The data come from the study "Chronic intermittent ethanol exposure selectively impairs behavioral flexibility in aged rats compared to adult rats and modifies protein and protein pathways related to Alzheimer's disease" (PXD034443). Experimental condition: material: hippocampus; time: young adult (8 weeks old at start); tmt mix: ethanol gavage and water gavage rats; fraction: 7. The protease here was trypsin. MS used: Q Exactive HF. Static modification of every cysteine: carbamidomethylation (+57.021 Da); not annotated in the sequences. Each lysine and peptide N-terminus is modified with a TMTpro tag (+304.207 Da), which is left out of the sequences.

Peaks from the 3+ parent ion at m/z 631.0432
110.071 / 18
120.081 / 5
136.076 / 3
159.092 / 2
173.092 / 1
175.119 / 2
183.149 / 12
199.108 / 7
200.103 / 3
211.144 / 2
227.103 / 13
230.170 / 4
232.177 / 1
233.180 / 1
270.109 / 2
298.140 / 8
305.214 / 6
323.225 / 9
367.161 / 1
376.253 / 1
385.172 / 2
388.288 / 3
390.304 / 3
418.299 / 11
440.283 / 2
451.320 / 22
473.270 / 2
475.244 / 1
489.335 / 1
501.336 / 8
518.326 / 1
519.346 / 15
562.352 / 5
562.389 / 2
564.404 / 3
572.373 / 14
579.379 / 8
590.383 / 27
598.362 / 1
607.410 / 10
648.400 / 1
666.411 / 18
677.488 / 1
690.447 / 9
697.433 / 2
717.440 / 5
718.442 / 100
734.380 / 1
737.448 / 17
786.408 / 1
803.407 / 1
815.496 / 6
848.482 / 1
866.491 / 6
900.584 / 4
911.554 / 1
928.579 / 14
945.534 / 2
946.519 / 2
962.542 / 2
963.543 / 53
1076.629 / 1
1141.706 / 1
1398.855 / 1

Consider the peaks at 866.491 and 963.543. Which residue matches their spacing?
The residue matching the gap of 97.052 is proline (P), residue mass 97.053.

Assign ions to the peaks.
451.320 [y1] | 579.379 [y2] | 666.411 [y3] | 737.448 [y4] | 866.491 [y5] | 963.543 [y6] | 1076.629 [y7] | 418.299 [b1] | 519.346 [b2] | 590.383 [b3] | 718.442 [b4] | 815.496 [b5] | 928.579 [b6] | 562.352 [y2-NH3] | 648.400 [y3-H2O] | 848.482 [y5-H2O] | 945.534 [y6-H2O] | 946.519 [y6-NH3] | 473.270 [y6-H2O++] | 501.336 [b2-H2O] | 572.373 [b3-H2O] | 911.554 [b6-NH3] | 390.304 [a1] | 562.389 [a3] | 690.447 [a4] | 900.584 [a6] | 173.092 [int TA] | 183.149 [int PL-CO] | 199.108 [int PE-CO] | 200.103 [int AQ] | 211.144 [int PL] | 227.103 [int PE] | 298.140 [int PEA] | 385.172 [int PEAS] | 305.214 [whole tag]

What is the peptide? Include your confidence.
  LTAQPLPEASQK | 99%

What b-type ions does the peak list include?
b1, b2, b3, b4, b5 and b6.

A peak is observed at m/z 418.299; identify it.
Peak m/z 418.299 -> b1: the first residue (L), charge 1+.

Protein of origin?
Neural proliferation differentiation and control protein 1 (Npdc1, F7EWX9), residues 118 to 129.

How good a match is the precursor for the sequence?
The expected m/z is 631.0430, making the error +0.3 ppm.